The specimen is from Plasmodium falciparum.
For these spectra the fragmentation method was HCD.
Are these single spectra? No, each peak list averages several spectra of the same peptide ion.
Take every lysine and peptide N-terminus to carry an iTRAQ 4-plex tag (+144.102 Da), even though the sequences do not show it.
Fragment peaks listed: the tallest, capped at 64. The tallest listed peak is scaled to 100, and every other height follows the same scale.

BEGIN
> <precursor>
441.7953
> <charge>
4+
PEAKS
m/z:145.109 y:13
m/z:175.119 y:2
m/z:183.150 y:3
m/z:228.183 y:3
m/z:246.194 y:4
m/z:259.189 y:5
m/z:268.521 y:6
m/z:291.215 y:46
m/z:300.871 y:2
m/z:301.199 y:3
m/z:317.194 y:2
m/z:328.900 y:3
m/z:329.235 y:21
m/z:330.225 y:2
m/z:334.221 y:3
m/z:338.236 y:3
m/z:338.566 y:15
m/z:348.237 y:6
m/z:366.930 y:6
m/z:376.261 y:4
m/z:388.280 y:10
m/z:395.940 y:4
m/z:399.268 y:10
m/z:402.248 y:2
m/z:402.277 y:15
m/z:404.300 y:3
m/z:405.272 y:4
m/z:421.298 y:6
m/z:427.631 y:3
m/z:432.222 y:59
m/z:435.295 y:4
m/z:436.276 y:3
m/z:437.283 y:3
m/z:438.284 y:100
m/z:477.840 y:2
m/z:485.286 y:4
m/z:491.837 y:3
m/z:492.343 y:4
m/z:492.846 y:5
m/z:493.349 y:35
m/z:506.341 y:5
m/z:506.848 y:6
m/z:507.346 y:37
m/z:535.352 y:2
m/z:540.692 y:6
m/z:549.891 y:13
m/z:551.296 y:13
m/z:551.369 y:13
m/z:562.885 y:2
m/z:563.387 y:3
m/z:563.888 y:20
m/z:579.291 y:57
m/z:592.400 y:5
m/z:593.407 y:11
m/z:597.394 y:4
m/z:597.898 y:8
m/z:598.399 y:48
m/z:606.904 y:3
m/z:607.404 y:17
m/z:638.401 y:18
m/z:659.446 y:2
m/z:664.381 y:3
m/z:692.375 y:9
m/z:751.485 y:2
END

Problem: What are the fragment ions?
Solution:
291.215 → y1
438.284 → y2
551.369 → y3
638.401 → y4
751.485 → y5
402.277 → b3^2
268.521 → b3^3
300.871 → b4^3
507.346 → b5^2
338.566 → b5^3
563.888 → b6^2
376.261 → b6^3
607.404 → b7^2
405.272 → b7^3
598.399 → b7-18^2
145.109 → whole tag

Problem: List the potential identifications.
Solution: NKKPLLSIFK
Confidence: very high

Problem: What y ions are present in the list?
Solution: y1, y2, y3, y4 and y5.

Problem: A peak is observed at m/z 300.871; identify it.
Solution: The identity of the m/z 300.871 peak is b4^3: the first 4 residues (NKKP), charge 3+.

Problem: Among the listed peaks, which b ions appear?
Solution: b3, b4, b5, b6 and b7.